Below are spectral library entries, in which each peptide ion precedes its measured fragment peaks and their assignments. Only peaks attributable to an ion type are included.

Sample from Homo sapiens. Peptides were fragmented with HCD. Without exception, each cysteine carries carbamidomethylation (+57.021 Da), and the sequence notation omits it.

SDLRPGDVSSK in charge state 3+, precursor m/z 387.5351
[129.102,87] <y1-H2O>
[130.086,34] <y1-NH3>
[147.113,55] <y1>
[175.071,51] <a2>
[187.108,4] <internal-VS>
[201.123,14] <internal-DL-CO>
[203.066,22] <b2>
[216.134,18] <y2-H2O>
[217.118,4] <y2-NH3>
[229.118,4] <internal-DL>
[234.145,51] <y2>
[236.629,5] <b4²⁺>
[270.108,14] <internal-PGD>
[270.192,13] <internal-LR>
[303.165,4] <y3-H2O>
[321.177,42] <y3>
[345.177,12] <y7²⁺>
[369.178,7] <internal-PGDV>
[385.219,17] <internal-DLR>
[414.222,4] <y8-H2O²⁺>
[420.245,25] <y4>
[423.227,24] <y8²⁺>
[426.209,7] <internal-RPGD>
[454.240,5] <b4-H2O>
[456.211,4] <internal-PGDVS>
[470.764,8] <y9-H2O²⁺>
[472.253,6] <b4>
[479.769,100] <y9²⁺>
[528.277,11] <y10-H2O²⁺>
[535.270,4] <y5>
[537.282,52] <y10²⁺>
[592.294,8] <y6>
[671.336,7] <y7-H2O>
[689.346,34] <y7>
[723.342,7] <b7-H2O>
[741.352,16] <b7>
[812.425,19] <a8>
[822.407,9] <b8-H2O>
[828.419,4] <y8-NH3>
[840.420,16] <b8>
[899.459,11] <a9>
[909.440,5] <b9-H2O>
[927.452,9] <b9>
Match probability: 0.99